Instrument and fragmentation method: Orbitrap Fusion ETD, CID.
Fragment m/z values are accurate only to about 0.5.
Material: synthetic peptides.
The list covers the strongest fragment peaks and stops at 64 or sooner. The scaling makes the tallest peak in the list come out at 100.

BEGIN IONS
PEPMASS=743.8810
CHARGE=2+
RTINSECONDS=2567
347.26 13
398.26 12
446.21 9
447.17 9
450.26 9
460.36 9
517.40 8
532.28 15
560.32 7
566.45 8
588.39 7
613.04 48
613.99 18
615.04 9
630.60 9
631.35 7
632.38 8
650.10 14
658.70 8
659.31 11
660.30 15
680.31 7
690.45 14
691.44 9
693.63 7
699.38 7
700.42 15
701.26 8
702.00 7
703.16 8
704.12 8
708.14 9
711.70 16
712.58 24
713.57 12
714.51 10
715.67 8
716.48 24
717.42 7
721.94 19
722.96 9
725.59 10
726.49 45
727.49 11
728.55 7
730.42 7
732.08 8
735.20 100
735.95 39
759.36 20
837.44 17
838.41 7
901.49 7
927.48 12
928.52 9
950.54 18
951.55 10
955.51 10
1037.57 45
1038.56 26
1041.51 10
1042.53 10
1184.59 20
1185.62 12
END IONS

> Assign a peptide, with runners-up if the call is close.
TSNFSLM(+15.99)TELSIK [very strong]

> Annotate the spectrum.
735.20 precursor-H2O²⁺
1037.57 y9
1038.56 y9 iso1
1184.59 y10
950.54 y8
837.44 y7
690.45 y6
347.26 y3
1185.62 y10 iso1
951.55 y8 iso1
460.36 y4
450.26 b4
632.38 b6-H2O
693.63 y12²⁺
838.41 y7 iso1

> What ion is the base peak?
m/z 735.20: precursor-H2O²⁺, the whole peptide after loss of water.

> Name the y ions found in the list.
y3, y4, y6, y7, y8, y9, y10 and y12.

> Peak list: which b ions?
b4.